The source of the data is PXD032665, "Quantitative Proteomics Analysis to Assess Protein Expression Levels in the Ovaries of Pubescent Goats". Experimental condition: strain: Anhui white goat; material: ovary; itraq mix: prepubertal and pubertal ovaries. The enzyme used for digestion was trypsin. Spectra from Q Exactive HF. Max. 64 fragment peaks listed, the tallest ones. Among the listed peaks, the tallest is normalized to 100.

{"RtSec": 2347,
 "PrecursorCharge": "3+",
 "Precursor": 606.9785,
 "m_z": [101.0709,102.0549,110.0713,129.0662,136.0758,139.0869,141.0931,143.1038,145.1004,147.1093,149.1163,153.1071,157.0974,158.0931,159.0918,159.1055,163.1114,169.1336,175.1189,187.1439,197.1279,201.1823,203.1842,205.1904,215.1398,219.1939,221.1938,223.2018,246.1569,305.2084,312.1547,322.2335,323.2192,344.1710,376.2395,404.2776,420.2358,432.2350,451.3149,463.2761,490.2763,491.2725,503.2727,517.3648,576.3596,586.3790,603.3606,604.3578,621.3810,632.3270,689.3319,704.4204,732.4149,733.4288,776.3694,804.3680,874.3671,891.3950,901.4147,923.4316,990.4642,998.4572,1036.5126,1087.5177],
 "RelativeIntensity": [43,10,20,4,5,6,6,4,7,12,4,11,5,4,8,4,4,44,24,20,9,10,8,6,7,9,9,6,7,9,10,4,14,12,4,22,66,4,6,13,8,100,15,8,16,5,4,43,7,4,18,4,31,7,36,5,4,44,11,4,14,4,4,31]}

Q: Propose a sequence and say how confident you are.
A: [iTRAQ8plex]-DALQPVDSGEAAWR
Certainty: firm, 99%

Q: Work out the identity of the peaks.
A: 101.0709: Imm-Q, 102.0549: Imm-E, 158.0931: y(1)-17, 159.0918: Imm-W, 169.1336: PV-28 internal, 175.1189: y(1), 197.1279: PV internal, 312.1547: PVD internal, 344.1710: y(2)-17, 420.2358: b(1), 432.2350: y(3), 463.2761: a(2), 491.2725: b(2), 503.2727: y(4), 576.3596: a(3), 604.3578: b(3), 689.3319: y(6), 704.4204: a(4), 732.4149: b(4), 776.3694: y(7), 874.3671: y(8)-17, 891.3950: y(8), 990.4642: y(9), 1087.5177: y(10)

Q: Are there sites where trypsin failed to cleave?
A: It has none.

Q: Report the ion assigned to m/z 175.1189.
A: m/z 175.1189 is identified as y(1), representing the last residue (R), charge 1+.